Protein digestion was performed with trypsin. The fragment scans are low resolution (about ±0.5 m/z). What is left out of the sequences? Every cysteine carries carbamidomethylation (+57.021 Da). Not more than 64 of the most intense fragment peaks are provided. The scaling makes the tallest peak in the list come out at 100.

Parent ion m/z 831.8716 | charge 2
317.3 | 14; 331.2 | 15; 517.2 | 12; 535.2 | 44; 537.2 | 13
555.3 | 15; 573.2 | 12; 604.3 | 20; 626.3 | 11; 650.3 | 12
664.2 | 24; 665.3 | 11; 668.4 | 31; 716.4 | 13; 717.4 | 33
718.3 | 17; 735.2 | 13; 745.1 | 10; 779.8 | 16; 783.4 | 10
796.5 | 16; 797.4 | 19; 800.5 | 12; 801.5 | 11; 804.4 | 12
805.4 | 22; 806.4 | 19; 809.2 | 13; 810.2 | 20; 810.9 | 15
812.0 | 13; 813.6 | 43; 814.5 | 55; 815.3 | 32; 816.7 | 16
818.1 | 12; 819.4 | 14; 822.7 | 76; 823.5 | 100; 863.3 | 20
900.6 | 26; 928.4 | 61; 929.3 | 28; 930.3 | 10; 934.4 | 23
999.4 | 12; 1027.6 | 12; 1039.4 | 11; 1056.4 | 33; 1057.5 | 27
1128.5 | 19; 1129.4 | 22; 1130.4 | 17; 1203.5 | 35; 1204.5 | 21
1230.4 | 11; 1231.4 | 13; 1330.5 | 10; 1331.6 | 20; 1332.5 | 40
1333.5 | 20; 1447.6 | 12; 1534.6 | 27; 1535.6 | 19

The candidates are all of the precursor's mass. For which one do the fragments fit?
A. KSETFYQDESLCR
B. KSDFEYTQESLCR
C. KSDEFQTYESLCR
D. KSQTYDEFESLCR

C fits best.

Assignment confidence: near certain, 99%
Labelled peaks:
mz,ion
331.2,b3
535.2,y4
664.2,y5
665.3,y5 isotope
735.2,b6
822.7,precursor-H2O++
928.4,y7
929.3,y7 isotope
999.4,b8
1039.4,y8-NH3
1056.4,y8
1057.5,y8 isotope
1128.5,b9
1203.5,y9
1204.5,y9 isotope
1332.5,y10
1333.5,y10 isotope
1447.6,y11
1534.6,y12
1535.6,y12 isotope